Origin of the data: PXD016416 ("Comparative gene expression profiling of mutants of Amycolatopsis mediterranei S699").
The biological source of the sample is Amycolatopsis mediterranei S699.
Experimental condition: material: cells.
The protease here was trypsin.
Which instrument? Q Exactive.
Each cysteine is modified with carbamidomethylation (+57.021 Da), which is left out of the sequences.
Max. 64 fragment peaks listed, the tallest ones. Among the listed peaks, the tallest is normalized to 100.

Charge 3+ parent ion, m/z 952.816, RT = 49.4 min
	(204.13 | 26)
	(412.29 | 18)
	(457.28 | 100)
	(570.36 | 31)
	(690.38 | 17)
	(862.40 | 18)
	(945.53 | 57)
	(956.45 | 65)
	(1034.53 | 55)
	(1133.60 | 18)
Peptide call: KLVAYDIAAPGDENEHVWYDLPGVGK
Assignment confidence: 90%
Calculated mass: 2855.4130 Da
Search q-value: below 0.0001
Neutral mass: 2855.426 Da
Fragment matches: [(204.13, "y2+"), (412.29, "b4+"), (457.28, "y5+"), (570.36, "y6+"), (690.38, "b6+"), (862.40, "b16++"), (945.53, "b9+"), (956.45, "y17++"), (1034.53, "y9+"), (1133.60, "y10+")]